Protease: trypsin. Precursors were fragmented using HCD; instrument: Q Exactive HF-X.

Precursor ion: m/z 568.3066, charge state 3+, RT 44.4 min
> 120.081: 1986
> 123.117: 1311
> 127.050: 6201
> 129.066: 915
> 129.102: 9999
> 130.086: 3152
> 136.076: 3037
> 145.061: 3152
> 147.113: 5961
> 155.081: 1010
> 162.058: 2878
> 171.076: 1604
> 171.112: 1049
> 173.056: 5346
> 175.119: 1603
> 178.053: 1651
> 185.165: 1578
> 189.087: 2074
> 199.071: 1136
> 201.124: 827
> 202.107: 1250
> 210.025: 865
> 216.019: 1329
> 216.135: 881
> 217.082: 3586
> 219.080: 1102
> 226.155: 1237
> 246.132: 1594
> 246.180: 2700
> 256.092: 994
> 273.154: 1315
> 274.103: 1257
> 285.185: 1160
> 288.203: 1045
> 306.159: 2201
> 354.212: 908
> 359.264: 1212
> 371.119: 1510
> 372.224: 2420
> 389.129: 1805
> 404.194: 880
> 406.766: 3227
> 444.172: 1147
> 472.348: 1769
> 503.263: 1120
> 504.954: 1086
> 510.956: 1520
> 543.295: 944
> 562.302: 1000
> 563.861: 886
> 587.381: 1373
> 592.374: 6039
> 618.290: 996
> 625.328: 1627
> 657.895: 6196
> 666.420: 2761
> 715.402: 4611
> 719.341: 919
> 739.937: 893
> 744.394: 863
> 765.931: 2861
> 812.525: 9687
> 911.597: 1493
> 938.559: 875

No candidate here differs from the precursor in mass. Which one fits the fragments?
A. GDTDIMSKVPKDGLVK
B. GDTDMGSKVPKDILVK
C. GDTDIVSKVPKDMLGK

Best fit: B
A count of matched b and y ions gives 9 for A, 16 for B and 7 for C.

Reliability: 0.99
Annotated peaks: y1-H2O 129.102 | y1-NH3 130.086 | a2 145.061 | y1 147.113 | b2 173.056 | internal DT-CO 189.087 | internal DT-H2O 199.071 | internal SK 216.135 | internal DT 217.082 | internal PK 226.155 | y2 246.180 | b3-H2O 256.092 | internal GSK 273.154 | b3 274.103 | y5-H2O++ 285.185 | y3 359.264 | b4-H2O 371.119 | internal GSKV 372.224 | b4 389.129 | internal MGSK 404.194 | y7++ 406.766 | y4 472.348 | y14+++ 510.956 | precursor-H2O+++ 562.302 | y10++ 563.861 | y5 587.381 | y11++ 592.374 | y12++ 657.895 | internal PKDILV 666.420 | y13++ 715.402 | y14++ 765.931 | y7 812.525 | y8 911.597